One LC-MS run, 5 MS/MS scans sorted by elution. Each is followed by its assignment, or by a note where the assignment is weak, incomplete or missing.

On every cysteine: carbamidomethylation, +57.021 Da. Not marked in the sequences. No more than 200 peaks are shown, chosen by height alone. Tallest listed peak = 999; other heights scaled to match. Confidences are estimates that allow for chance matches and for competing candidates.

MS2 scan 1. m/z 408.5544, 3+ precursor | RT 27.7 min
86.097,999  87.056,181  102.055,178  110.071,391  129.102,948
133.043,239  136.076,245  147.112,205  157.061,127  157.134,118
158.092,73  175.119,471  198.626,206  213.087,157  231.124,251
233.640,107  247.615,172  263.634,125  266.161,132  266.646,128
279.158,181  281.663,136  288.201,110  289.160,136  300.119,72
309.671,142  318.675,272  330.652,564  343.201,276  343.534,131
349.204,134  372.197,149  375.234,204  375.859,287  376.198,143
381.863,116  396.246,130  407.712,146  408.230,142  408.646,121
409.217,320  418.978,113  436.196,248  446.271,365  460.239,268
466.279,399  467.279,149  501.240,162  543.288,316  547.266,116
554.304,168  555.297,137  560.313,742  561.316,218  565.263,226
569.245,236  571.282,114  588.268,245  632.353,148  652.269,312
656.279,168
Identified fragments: 86.097 (Imm-L/I), 560.313 (y5), 175.119 (y1), 110.071 (Imm-H), 446.271 (y4), 543.288 (y5-NH3), 561.316 (y5 isotope), 375.234 (y3), 87.056 (Imm-N), 266.161 (b2), 547.266 (b5-H2O), 288.201 (y2), 158.092 (y1-NH3), 300.119 (int(PDS))
Best hit: KHPDSVNASLR, very high, 99%
PTMs: none
Calculated mass: 1222.6418 Da
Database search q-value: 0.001
Stretches of unproven order: K1-H2, P3-V6

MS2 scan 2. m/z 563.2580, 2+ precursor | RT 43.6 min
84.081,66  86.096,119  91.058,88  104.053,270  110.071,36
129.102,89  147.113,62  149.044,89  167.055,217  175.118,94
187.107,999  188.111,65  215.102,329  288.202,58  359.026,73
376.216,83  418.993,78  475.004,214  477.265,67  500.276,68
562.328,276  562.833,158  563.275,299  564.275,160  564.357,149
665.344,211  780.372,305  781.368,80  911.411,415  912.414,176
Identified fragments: 187.107 (a2), 911.411 (y8), 215.102 (b2), 780.372 (y7), 104.053 (Imm-M), 665.344 (y6), 912.414 (y8 isotope), 129.102 (y1-H2O), 376.216 (y3), 477.265 (y4), 84.081 (Imm-K-NH3), 188.111 (a2 isotope), 147.113 (y1)
Best hit: DVMDSTTTQK, very high, 99%
PTMs: none
Calculated mass: 1124.5020 Da
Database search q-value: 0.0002
Stretches of unproven order: D1-V2, S5-T6, T8-Q9

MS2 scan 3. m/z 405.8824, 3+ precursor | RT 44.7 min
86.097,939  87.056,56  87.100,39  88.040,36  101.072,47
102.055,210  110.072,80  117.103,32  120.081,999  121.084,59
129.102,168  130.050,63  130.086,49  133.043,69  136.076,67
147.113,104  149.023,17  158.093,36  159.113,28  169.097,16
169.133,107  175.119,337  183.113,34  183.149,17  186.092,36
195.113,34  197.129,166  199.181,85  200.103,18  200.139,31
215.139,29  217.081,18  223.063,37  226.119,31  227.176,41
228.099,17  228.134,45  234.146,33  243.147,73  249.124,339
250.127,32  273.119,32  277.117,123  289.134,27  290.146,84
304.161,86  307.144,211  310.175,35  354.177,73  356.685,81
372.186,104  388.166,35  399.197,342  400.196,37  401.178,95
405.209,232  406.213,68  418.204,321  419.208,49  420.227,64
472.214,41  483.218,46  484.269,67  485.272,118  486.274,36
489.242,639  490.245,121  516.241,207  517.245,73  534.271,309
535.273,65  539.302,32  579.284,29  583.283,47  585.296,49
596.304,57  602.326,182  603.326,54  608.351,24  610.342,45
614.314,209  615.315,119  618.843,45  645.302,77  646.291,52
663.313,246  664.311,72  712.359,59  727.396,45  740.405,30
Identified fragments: 86.097 (Imm-L/I), 489.242 (y4), 175.119 (y1), 418.204 (y3), 102.055 (Imm-E), 614.314 (b5), 602.326 (y5), 490.245 (y4 isotope), 615.315 (b5 isotope), 485.272 (b4), 372.186 (b3), 401.178 (y3-NH3), 290.146 (y2), 354.177 (b3-H2O), 243.147 (b2), 596.304 (b5-H2O), 87.056 (a1), 603.326 (y5 isotope), 585.296 (y5-NH3), 419.208 (y3 isotope), 101.072 (Imm-Q), 727.396 (b6), 472.214 (y4-NH3), 87.100 (Imm-L/I isotope), 400.196 (y3-H2O), 88.040 (Imm-D), 158.093 (y1-NH3), 486.274 (b4 isotope), 273.119 (y2-NH3), 226.119 (b2-NH3)
Best hit: NKELEIAQDR, very high, 99%
PTMs: none
Calculated mass: 1214.6255 Da
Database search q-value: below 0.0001
Stretches of unproven order: N1-K2

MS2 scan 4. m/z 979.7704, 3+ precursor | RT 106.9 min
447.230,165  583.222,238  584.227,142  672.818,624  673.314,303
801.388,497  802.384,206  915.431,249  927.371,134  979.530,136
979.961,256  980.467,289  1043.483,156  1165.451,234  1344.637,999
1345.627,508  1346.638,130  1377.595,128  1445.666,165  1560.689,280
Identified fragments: 1344.637 (y13), 672.818 (y13++), 801.388 (y8), 673.314 (y13++ isotope), 1560.689 (y15), 915.431 (y9), 583.222 (b10++), 1165.451 (b10), 802.384 (y8 isotope), 1445.666 (y14), 447.230 (y5), 1043.483 (y10), 1377.595 (b12)
Best hit: SSQHSLCSMM[Oxidation]IVDTPGFQNPEQGGSAR, low, 55%; or SSQHSLCSM[Oxidation]MIVDTPGFQNPEQGGSAR, very low, 35%

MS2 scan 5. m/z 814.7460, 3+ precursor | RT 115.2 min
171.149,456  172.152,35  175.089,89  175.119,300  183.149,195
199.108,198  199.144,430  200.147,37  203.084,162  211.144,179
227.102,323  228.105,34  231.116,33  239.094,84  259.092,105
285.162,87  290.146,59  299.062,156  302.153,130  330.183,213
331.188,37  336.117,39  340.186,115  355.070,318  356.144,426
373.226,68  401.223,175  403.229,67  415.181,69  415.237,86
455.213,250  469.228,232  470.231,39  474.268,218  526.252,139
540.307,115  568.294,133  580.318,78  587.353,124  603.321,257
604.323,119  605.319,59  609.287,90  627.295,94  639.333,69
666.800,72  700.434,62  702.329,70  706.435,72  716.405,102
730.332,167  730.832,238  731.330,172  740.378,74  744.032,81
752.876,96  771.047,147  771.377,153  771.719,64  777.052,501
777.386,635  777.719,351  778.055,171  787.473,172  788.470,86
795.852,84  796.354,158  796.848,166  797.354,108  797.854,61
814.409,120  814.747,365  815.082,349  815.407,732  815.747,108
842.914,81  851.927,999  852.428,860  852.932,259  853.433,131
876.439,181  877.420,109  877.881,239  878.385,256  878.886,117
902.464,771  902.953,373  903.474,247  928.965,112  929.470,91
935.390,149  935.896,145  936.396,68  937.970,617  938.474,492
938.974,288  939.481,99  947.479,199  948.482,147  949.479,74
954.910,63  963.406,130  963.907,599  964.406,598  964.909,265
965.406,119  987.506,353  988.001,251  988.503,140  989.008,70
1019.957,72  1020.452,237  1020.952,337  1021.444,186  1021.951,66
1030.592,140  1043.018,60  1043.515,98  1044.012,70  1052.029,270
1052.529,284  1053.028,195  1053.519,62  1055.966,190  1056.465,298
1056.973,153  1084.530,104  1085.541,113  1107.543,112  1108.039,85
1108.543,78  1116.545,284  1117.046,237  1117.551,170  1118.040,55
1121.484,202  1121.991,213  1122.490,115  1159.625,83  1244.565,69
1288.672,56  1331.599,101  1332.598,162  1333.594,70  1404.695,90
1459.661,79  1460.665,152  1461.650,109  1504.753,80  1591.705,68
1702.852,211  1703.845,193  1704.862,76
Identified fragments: 851.927 (y15++), 852.428 (y15++ isotope), 777.386 (y21+++ isotope), 937.970 (y17++), 777.052 (y21+++), 938.474 (y17++ isotope), 356.144 (int(PEE)), 814.747 (precursor+++), 987.506 (y18++), 777.719 (y21+++ 2nd isotope), 815.082 (precursor+++ isotope), 175.119 (y1), 938.974 (y17++ 2nd isotope), 1116.545 (y20++), 1052.529 (y19++ isotope), 1052.029 (y19++), 852.932 (y15++ 2nd isotope), 988.001 (y18++ isotope), 455.213 (int(PEEV)), 1117.046 (y20++ isotope), 469.228 (b4), 474.268 (y4), 1702.852 (y15), 1053.028 (y19++ 2nd isotope), 183.149 (a2), 1703.845 (y15 isotope), 211.144 (b2), 787.473 (y7), 778.055 (y21+++ 3rd isotope), 1117.551 (y20++ 2nd isotope), 988.503 (y18++ 2nd isotope), 1030.592 (y9), 526.252 (int(PEEVA)), 568.294 (b5), 853.433 (y15++ 3rd isotope), 587.353 (y5), 340.186 (b3), 928.965 (y17-H2O++), 1107.543 (y20-H2O++), 939.481 (y17++ 3rd isotope), 1043.515 (y19-NH3++), 752.876 (y13++), 627.295 (int(PEEVAT)), 929.470 (y17-H2O++ isotope), 788.470 (y7 isotope), 1108.039 (y20-H2O++ isotope), 1159.625 (y10), 842.914 (y15-H2O++), 1504.753 (y13), 580.318 (y10++), 1108.543 (y20-H2O++ 2nd isotope), 1704.862 (y15 2nd isotope), 740.378 (b7), 989.008 (y18++ 3rd isotope), 1044.012 (y19-NH3++ isotope), 415.181 (int(PTTD)), 639.333 (b6), 403.229 (y3), 700.434 (y6), 1043.018 (y19-H2O++), 290.146 (y2), 1288.672 (y11), 470.231 (b4 isotope)
Best hit: LPEEVATPTTDEEKDSLIAIDR, very high, 99%
PTMs: none
Calculated mass: 2441.2173 Da
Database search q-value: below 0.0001
Stretches of unproven order: P8-T9, T10-D11, K14-D15
Apparently also in the isolation window: VVMALGDYMGASCHACIGGTNVR/3 at m/z 813.71, with 199.144 (b2), 330.183 (b3), 401.223 (b4), 603.321 (y6), 716.405 (y7), 876.439 (y8), 1084.530 (y10), 1244.565 (y11), 1331.599 (y12)

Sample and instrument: The biological material was derived from Homo sapiens. The sample: strain: MiaPaCa-2; material: cell lysate immunoprecipitate; genotype: Flag-NUPR1 overexpression; treatment: glucose starvation; time: 24 h; extract: anti-Flag immunoprecipitation. Protein cleavage by trypsin. Tandem mass spectra were obtained on Q Exactive Plus by means of HCD fragmentation.